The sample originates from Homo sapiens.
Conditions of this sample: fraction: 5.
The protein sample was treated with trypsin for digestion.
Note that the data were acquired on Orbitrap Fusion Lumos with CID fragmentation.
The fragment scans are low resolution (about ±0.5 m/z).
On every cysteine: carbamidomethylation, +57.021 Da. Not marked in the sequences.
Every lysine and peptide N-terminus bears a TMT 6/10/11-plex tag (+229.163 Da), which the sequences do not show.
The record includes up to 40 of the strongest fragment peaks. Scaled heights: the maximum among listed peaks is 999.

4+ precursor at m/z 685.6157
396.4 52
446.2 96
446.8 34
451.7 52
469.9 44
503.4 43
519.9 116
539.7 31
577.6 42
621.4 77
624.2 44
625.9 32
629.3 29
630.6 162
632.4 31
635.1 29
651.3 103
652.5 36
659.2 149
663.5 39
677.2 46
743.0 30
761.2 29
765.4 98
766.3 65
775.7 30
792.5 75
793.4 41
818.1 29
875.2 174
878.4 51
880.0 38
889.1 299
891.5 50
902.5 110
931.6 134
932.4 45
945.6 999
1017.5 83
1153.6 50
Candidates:
- HDLLTEPDLGVTIDLINPDTYR (90%)
Modified residues: only the fixed ones
Chemical formula: C119[13C]4H196N29[15N]O40
Intensity explained: 21%
Bond coverage: 7 of 21
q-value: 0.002
Source protein: RNA polymerase II-associated factor 1 homolog (PAF1, Q8N7H5)
Protein positions: 72-93
Precursor neutral mass: 2738.434 Da
Residues whose order the peaks leave open: H1-E6, P7-L9, G10-T12, I13-D14, P18-R22
Identified fragments: 875.2 (b14^2), 931.6 (b15^2), 651.3 (y5), 765.4 (y6), 1017.5 (b7-H2O), 878.4 (y7), 469.9 (b6^2), 652.5 (y5 isotope), 632.4 (b9^2), 761.2 (b12^2)